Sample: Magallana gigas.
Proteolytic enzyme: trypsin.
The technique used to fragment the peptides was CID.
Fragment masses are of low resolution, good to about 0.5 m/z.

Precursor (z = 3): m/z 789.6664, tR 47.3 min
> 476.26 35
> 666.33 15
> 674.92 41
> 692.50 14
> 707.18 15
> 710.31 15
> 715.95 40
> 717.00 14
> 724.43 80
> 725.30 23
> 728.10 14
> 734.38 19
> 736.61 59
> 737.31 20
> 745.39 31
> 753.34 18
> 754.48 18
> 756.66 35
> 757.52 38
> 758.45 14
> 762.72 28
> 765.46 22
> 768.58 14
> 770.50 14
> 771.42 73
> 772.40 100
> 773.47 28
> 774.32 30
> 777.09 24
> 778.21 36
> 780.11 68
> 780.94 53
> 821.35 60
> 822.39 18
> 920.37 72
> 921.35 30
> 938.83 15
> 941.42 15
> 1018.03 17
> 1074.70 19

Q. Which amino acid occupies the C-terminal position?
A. Arginine, symbol R.

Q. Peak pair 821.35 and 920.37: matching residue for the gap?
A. The interval measures 99.02 and matches valine (V), residue mass 99.07.

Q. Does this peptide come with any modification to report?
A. Yes. On the peptide: oxidation on M1.

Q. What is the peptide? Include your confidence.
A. M[Oxidation]ANEDDNKGNENVVSNEMANR
Confidence: confident, 99%

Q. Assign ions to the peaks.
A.
734.38: y6
821.35: y7 +S
920.37: y8 +V
1018.03: y18++
674.92: b12++
724.43: b13++ +V
774.32: b14++ +V
938.83: b17++ +SNE
822.39: y7 isotope
921.35: y8 isotope